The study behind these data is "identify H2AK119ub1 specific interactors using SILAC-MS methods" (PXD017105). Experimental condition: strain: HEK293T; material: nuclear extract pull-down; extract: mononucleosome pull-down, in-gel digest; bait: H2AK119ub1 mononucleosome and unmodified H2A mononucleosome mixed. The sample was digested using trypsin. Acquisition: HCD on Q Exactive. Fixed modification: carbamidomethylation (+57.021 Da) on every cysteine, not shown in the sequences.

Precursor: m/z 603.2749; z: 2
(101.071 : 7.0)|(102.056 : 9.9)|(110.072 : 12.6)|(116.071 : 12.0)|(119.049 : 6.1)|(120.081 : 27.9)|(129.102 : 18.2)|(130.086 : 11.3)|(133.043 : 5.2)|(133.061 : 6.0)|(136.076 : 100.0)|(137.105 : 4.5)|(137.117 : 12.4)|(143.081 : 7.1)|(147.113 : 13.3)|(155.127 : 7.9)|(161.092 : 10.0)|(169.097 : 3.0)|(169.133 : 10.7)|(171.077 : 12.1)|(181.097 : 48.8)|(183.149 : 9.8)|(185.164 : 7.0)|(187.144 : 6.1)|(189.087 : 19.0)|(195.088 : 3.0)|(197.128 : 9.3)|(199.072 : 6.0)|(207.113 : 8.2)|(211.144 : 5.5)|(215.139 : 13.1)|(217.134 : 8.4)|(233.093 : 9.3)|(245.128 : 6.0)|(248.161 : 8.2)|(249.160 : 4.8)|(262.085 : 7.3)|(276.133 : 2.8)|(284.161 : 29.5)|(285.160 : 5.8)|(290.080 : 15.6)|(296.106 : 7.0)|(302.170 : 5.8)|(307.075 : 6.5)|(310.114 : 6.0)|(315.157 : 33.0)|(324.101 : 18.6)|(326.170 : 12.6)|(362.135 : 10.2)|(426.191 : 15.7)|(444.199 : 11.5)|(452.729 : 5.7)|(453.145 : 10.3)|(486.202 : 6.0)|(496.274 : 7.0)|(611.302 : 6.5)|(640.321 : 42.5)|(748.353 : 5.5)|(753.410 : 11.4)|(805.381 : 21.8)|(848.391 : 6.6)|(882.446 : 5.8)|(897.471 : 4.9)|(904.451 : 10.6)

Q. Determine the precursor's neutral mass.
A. First m/z − 1.00728, then × 2: 1204.535 Da.

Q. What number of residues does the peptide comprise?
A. Its length is 9 residues.

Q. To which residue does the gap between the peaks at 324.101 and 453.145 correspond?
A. A difference of 129.044 is observed; it matches glutamate (E), residue mass 129.043.

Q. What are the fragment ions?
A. 102.056 is Imm-E; 133.043 is Imm-C(cam); 136.076 is Imm-Y; 137.117 is y1-H2O; 155.127 is y1; 296.106 is a2; 315.157 is y2; 324.101 is b2; 326.170 is internal PVE; 426.191 is y3-H2O; 444.199 is y3; 453.145 is b3; 486.202 is internal PVEC; 640.321 is y5; 753.410 is y6; 882.446 is y7

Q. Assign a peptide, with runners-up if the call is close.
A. YCELPVECK(+8.01)
Match confidence: firm

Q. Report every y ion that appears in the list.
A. y1, y2, y3, y5, y6 and y7.

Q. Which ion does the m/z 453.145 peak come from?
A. What appears at m/z 453.145 is b3, namely the first 3 residues (YCE), charge 1+.

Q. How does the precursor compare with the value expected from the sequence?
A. The m/z calculates to 603.2747, so the error is +0.4 ppm.

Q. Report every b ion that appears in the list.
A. b2 and b3.